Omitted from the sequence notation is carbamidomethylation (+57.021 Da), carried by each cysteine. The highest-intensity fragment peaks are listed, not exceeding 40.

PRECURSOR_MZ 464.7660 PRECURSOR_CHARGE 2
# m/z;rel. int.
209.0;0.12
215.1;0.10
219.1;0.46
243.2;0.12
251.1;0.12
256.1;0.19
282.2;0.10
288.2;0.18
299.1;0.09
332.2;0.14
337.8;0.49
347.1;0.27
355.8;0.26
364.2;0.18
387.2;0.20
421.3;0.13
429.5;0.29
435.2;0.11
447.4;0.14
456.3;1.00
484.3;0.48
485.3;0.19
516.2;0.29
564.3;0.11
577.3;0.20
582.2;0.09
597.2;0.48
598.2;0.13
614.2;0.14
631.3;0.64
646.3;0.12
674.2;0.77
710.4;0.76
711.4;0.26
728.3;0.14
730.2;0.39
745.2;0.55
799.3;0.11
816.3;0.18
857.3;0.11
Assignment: AFLLHAEK [98%]
Molecular formula: C44H69N11O11
Precursor error: -0.4 ppm
Intensity explained: 37%
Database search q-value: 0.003
From protein: Polyketide synthase PksM (pksM, P40872)
Position in protein: 1998-2005
Observed mass: 927.517 Da
Order not shown by the fragments: A6-K8
Annotated peaks: b2 = 219.1; y5^2+ = 299.1; b3 = 332.2; y3 = 347.1; y6^2+ = 355.8; y7^2+ = 429.5; y4 = 484.3; y4 isotope = 485.3; b5-H2O = 564.3; b5 = 582.2; y5 = 597.2; y5 isotope = 598.2; y6 = 710.4; y6 isotope = 711.4

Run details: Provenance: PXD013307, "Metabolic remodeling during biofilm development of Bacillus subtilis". Taxonomy: Bacillus subtilis subsp. subtilis NCIB 3610 = ATCC 6051 = DSM 10. Protease used: trypsin. Fragmentation technique: HCD. Fragment masses are of low resolution, good to about 0.5 m/z.